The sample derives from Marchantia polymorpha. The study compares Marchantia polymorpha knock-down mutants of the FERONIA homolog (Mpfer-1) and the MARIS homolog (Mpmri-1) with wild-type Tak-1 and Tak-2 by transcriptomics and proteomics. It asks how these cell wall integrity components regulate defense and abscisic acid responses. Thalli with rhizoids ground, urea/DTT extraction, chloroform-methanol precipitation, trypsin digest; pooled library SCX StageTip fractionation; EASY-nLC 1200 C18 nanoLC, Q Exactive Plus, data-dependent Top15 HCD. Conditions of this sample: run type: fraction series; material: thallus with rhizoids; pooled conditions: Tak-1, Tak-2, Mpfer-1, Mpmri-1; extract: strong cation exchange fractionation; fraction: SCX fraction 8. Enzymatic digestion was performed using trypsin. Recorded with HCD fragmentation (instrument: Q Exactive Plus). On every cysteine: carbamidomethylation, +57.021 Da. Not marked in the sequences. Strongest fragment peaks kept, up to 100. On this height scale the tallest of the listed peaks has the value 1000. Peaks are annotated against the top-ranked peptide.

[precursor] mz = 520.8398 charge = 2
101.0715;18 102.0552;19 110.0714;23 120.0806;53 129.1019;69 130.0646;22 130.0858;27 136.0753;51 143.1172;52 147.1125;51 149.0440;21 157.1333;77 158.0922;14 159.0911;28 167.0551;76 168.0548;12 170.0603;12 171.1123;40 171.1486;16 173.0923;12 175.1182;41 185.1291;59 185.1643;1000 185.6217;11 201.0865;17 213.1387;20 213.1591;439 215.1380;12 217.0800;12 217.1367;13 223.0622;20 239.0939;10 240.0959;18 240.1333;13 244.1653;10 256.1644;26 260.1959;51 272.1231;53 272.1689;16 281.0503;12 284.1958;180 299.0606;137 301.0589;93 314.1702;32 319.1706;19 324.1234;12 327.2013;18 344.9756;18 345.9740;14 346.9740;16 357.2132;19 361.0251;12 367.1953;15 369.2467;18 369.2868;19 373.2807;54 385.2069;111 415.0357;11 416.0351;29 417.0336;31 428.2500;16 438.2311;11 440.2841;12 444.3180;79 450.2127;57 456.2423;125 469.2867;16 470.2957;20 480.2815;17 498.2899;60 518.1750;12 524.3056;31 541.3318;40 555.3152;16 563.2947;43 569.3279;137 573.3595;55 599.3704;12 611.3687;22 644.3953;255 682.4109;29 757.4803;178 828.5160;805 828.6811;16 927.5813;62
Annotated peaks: 185.1643: a2 | 828.5160: y8 | 213.1591: b2 | 644.3953: y6 | 284.1958: b3 | 757.4803: y7 | 385.2069: int. ALAE | 444.3180: y4 | 157.1333: int. AL-CO | 129.1019: y1-H2O | 927.5813: y9 | 185.1291: int. AL | 573.3595: y5 | 373.2807: y3 | 272.1231: int. AEA | 143.1172: int. VA-CO | 147.1125: y1 | 260.1959: y2 | 171.1123: int. VA | 314.1702: int. LAE | 130.0858: y1-NH3 | 256.1644: int. ALA | 102.0552: immonium E | 201.0865: int. AE | 173.0923: int. AE-CO
Best match: LVALAEALLK [0.99]
Chemical formula: C49H89N11O13
Bond coverage: 9 of 9
Protein's organism: Marchantia polymorpha